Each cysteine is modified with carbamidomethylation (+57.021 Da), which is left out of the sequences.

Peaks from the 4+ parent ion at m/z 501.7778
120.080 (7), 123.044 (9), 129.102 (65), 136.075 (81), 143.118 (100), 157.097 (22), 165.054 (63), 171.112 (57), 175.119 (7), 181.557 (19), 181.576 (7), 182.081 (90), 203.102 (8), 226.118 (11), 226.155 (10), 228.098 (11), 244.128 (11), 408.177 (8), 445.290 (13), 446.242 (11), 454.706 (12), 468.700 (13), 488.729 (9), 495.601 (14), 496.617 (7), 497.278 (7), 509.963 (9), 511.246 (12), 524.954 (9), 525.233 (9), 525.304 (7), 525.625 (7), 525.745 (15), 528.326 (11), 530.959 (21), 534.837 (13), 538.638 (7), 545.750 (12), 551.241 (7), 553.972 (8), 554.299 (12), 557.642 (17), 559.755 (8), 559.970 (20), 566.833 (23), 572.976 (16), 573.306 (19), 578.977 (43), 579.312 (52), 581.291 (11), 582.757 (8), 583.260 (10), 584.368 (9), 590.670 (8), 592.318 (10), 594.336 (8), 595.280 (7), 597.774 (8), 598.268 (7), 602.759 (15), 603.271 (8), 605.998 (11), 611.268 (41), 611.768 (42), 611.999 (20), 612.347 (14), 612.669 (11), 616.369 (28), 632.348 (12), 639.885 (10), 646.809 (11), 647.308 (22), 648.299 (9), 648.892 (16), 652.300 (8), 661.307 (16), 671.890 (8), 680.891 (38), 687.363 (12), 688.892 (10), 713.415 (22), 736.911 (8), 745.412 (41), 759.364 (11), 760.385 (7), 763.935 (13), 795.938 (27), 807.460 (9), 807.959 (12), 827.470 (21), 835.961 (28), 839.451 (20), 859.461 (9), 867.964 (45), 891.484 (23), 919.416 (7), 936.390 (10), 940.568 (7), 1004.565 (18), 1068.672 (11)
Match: AVVGSTEEVKIGNKM(+15.99)AKAR
Confidence in the match: confident
Modifications: oxidation on M15; Calculated monoisotopic mass: 2003.0834 Da; Precursor mass error: -0.6 ppm; Explained intensity: 42%; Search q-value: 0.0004; Termini: one end was not made by the enzyme
Assignments:
* 143.12 = a2
* 171.11 = b2
* 175.12 = y1
* 226.12 = int VGS-H2O
* 244.13 = int VGS
* 445.29 = y4
* 446.24 = y8^2+
* 497.28 = y13^3+
* 528.33 = y5-CH4SO
* 530.96 = y14^3+
* 534.84 = y10-CH4SO^2+
* 559.97 = y15^3+
* 566.83 = y10^2+
* 578.98 = y16^3+
* 579.31 = y16^3+ isotope
* 584.37 = y11-CH4SO^2+
* 592.32 = y5
* 612.00 = y17^3+
* 616.37 = y11^2+
* 648.89 = y12-CH4SO^2+
* 671.89 = y12-H2O^2+
* 680.89 = y12^2+
* 713.42 = y13-CH4SO^2+
* 745.41 = y13^2+
* 763.94 = y14-CH4SO^2+
* 795.94 = y14^2+
* 835.96 = y16-CH4SO^2+
* 839.45 = y15^2+
* 867.96 = y16^2+
* 891.48 = y8
* 940.57 = y9-CH4SO
* 1004.57 = y9

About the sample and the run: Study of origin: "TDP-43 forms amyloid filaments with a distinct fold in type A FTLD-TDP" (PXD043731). Sample origin: Homo sapiens. Peptides were generated by digestion with chymotrypsin. The fragmentation method was HCD, and the measurements were made on Orbitrap Eclipse.